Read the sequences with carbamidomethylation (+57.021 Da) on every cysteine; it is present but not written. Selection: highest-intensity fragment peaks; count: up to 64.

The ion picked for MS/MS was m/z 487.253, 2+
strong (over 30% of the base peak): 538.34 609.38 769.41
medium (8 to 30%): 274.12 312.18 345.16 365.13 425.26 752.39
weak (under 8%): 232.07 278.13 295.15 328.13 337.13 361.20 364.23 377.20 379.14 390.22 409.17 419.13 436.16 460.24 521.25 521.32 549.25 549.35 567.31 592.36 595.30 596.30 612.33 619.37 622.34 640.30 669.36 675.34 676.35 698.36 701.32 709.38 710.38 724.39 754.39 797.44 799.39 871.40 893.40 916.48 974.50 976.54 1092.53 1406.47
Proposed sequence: GFCALIHR, secure
Molecular formula: C43H68N14O10S
Monoisotopic mass: 972.4964 Da
Matched intensity: 83%
Backbone bonds with an ion: 7 of 7
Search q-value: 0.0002
Source protein: Alpha-actinin-1 (Actn1, Q7TPR4)
Taxon: Mus musculus
Observed mass: 972.491 Da
Peptide ends: one end was not made by the enzyme
Order not shown by the fragments: none
Fragment annotation: 232.07 int(CA); 295.15 y2-NH3; 312.18 y2; 337.13 a3; 345.16 int(CAL); 365.13 b3; 379.14 int(FCA); 425.26 y3; 436.16 b4; 521.25 a5; 521.32 y4-NH3; 538.34 y4; 549.25 b5; 592.36 y5-NH3; 609.38 y5; 752.39 y6-NH3; 769.41 y6; 799.39 b7; 916.48 y7

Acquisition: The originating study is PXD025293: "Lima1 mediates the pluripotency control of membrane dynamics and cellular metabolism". The sample was prepared from Mus musculus. Conditions of this sample: treatment: proximity-dependent biotinylation of Lima1 interactors; extract: anti-biotin antibody enrichment of biotinylated peptides. Digestion enzyme: trypsin. Tandem mass spectra were obtained on timsTOF Pro. The peak lists were processed by MaxQuant, which moves fragments of known charge to their 1+ m/z.